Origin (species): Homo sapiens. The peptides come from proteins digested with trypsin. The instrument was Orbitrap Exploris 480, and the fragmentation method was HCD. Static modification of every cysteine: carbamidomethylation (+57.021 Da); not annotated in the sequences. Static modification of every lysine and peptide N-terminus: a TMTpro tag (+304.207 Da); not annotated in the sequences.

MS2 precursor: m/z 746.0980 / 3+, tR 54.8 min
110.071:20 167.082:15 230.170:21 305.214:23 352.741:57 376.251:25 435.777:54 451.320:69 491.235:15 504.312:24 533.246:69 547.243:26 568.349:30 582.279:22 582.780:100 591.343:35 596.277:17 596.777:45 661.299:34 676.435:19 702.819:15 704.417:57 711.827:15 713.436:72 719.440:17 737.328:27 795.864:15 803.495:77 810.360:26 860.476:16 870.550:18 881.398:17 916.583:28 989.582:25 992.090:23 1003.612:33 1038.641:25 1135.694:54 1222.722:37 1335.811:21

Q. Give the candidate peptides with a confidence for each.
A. AQSLVISPPAPS(ph)PRK [high]

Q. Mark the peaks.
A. 305.214 whole tag, 352.741 y3++, 376.251 b1+, 435.777 y5-H3PO4++, 451.320 y1+, 504.312 b2+, 568.349 y8-H3PO4++, 591.343 b3+, 713.436 precursor-H3PO4+++, 803.495 b5+, 870.550 y5-H3PO4+, 916.583 b6+, 1003.612 b7+, 1038.641 y7-H3PO4+, 1135.694 y8-H3PO4+, 1222.722 y9-H3PO4+, 1335.811 y10-H3PO4+

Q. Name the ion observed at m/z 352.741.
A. That's y3++ at m/z 352.741, in other words the last 3 residues (PRK), charge 2+.